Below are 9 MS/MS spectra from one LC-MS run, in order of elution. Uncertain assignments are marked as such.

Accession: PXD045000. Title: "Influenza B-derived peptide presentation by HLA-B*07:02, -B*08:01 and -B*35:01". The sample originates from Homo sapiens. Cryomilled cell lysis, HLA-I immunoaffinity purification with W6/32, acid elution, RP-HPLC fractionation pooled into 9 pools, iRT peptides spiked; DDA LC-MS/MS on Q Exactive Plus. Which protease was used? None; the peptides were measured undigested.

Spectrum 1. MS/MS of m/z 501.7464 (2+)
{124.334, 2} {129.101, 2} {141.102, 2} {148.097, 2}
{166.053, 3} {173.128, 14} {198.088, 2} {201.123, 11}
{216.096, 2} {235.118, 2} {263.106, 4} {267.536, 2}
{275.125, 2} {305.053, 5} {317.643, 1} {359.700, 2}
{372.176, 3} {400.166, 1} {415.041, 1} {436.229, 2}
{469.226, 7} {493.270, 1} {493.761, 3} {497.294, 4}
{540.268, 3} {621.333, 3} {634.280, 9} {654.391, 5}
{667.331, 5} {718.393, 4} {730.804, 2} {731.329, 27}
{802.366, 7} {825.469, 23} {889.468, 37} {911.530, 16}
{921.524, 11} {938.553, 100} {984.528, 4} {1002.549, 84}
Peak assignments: 166.053 y1, 263.106 y2, 400.166 y3, 634.280 y5, 317.643 y5++, 731.329 y6, 802.366 y7, 201.123 b2, 667.331 y6-CH4SO, 173.128 a2
Suggested sequence: SLAPPHHPM(+15.99)
P(correct): 0.90
Monoisotopic mass: 1001.4753 Da

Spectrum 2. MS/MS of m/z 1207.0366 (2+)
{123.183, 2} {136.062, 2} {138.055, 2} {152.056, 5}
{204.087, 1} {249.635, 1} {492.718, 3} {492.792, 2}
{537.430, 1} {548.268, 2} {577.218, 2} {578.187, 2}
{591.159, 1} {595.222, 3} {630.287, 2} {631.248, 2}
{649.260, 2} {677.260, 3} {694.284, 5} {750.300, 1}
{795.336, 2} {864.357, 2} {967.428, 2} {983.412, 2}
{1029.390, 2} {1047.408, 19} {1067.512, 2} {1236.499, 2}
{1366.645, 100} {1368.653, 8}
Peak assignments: -
Suggested sequence: not identified

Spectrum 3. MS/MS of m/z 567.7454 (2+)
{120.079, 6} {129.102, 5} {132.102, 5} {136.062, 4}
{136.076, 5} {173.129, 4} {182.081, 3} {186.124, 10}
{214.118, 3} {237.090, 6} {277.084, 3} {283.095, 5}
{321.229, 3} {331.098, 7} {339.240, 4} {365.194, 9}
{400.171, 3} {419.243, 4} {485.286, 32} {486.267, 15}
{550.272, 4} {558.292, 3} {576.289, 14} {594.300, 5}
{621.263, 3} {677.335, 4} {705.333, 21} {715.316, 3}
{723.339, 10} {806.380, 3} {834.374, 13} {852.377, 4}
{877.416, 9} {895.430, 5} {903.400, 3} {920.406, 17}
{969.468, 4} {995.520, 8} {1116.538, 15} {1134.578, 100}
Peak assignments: -
Suggested sequence: unknown

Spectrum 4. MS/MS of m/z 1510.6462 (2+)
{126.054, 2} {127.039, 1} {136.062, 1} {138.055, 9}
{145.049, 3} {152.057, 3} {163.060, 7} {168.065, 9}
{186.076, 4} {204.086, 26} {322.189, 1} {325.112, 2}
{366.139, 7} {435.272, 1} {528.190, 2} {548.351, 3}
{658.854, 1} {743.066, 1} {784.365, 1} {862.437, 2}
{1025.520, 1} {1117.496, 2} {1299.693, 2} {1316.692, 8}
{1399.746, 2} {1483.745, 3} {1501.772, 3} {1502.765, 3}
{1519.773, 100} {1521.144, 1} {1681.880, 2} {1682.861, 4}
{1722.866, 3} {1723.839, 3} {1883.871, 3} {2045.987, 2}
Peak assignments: -
Suggested sequence: unidentified

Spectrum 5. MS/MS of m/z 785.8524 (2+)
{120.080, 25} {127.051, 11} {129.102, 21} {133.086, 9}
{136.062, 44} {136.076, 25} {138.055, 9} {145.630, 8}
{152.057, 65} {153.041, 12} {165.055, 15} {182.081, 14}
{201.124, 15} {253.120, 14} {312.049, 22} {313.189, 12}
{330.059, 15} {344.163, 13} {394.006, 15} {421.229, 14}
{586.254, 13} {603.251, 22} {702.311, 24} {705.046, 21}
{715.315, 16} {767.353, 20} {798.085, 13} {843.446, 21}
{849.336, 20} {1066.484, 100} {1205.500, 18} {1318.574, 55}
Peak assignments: 182.081 y1, 253.120 y2, 603.251 b5, 702.311 b6, 849.336 b7, 1205.500 b10, 1318.574 b11, 120.080 imm. F, 136.076 imm. Y
Suggested sequence: FPNDEVM(+15.99)NQNLAY
P(correct): 0.95
Monoisotopic mass: 1569.6770 Da

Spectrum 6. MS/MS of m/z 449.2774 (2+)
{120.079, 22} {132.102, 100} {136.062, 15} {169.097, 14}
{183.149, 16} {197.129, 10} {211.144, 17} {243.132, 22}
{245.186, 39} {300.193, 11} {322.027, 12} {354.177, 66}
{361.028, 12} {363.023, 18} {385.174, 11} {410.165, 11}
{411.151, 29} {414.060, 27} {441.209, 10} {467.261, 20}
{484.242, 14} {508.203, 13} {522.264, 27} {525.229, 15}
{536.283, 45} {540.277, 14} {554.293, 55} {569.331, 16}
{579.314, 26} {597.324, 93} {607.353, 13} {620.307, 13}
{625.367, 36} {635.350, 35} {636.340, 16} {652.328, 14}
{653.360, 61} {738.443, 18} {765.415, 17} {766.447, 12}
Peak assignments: 132.102 y1, 245.186 y2, 211.144 b2, 467.261 b5, 554.293 b6, 653.360 b7, 766.447 b8, 536.283 b6-H2O, 635.350 b7-H2O, 636.340 b7-NH3, 183.149 a2, 625.367 a7, 169.097 int. PA, 300.193 int. SVL, 354.177 int. PAGQ, 441.209 int. PAGQS, 540.277 int. PAGQSV
Suggested sequence: LPAGQSVLL
P(correct): 0.95
Monoisotopic mass: 896.5331 Da

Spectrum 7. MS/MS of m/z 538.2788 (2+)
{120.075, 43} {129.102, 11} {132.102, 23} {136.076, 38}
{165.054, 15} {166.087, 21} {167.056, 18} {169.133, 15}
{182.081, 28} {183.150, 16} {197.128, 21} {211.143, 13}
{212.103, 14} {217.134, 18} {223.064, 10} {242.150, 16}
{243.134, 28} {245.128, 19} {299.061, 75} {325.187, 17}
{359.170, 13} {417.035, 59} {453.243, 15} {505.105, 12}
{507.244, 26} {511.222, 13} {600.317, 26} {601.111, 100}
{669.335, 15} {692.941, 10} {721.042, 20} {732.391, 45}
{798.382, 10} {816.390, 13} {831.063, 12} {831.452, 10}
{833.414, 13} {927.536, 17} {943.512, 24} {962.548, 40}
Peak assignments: 132.102 y1, 245.128 b2, 359.170 b3, 600.317 b5, 816.390 b7, 242.150 y2-H2O, 243.134 y2-NH3, 669.335 b6-H2O, 798.382 b7-H2O, 217.134 a2
Suggested sequence: FPNLQSEQL
P(correct): 0.95
Monoisotopic mass: 1074.5346 Da

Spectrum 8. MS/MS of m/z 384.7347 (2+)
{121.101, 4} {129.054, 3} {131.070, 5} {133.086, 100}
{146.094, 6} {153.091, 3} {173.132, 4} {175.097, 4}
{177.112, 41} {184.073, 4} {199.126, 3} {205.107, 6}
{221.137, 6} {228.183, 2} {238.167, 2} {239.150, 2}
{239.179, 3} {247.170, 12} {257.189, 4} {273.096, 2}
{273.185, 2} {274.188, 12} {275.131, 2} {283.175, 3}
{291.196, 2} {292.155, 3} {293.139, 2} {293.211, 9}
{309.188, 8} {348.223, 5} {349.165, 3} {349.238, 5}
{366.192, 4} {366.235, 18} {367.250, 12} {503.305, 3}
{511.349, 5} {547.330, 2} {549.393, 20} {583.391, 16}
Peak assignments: -
Suggested sequence: no confident match

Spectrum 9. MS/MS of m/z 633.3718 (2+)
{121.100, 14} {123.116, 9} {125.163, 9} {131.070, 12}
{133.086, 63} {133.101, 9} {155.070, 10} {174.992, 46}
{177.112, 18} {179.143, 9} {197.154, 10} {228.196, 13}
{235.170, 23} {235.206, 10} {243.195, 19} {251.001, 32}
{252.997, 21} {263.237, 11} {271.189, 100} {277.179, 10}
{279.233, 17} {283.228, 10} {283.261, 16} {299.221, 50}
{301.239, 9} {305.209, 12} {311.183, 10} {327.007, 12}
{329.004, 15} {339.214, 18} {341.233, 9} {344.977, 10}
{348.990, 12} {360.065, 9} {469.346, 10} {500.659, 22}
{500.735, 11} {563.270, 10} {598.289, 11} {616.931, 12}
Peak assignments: -
Suggested sequence: no reliable match